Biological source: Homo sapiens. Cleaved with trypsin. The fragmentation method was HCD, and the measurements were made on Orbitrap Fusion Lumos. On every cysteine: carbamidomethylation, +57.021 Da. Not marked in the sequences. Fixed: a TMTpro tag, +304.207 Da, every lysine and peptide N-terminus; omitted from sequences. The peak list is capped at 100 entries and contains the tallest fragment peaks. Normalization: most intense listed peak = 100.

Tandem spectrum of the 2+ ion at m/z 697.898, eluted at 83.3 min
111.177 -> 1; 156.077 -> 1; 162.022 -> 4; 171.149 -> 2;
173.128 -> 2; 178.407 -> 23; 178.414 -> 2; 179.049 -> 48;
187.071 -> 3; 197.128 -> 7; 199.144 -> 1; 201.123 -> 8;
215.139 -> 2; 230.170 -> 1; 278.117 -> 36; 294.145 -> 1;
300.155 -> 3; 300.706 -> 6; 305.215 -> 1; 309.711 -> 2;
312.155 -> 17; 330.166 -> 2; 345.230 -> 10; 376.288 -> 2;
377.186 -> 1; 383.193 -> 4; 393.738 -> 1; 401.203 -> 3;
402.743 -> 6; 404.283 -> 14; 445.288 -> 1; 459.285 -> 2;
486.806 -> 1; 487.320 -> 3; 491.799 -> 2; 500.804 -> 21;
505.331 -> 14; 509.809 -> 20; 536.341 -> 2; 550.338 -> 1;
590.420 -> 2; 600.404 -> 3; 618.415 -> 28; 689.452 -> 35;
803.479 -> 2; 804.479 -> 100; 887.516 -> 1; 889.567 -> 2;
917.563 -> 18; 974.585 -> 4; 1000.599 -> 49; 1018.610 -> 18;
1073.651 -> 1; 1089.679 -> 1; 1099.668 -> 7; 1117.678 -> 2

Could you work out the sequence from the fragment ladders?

Precursor neutral mass is 1393.781 Da (m/z 697.898, charge state 2+).

Take water plus a proton (19.018) as the start and read the y series from the C-terminus:
y1 179.049: +160.031 = C(+57.02)
y2 278.117: +99.068 = V
y3 377.186: +99.069 = V
Subtracting the last y ion from MH+: 1017.60 = unidentified residues

b series, N-terminal end first, starting from the mass of a proton (1.007):
b1 404.283: +403.276 = V with the terminal +304.21
b2 505.331: +101.048 = T
b3 618.415: +113.084 = L/I
b4 689.452: +71.037 = A
b5 804.479: +115.027 = D
b6 917.563: +113.084 = L/I
b7 1018.610: +101.047 = T
b8 1117.678: +99.068 = V
Difference between MH+ less water and the last b ion: 259.10 = a gap (could be C(+57.02) + V, or M + Q, in either order)

The matching sequence is VTLADITVVC, which has a calculated mass of 1393.781 Da. The ladders do not distinguish L from I.

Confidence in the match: very high, 99%
Annotation:
171.15,internal VV-CO
173.13,internal TV-CO
179.05,y1
187.07,internal AD
197.13,internal TL-H2O
199.14,internal VV
201.12,internal TV
215.14,internal TL
278.12,y2
300.16,internal LAD
305.22,whole tag
312.16,internal DIT-H2O
330.17,internal DIT
376.29,a1
377.19,y3
401.20,internal TLAD
404.28,b1
487.32,b2-H2O
505.33,b2
590.42,a3
600.40,b3-H2O
618.42,b3
689.45,b4
804.48,b5
889.57,a6
917.56,b6
1000.60,b7-H2O
1018.61,b7
1089.68,a8
1099.67,b8-H2O
1117.68,b8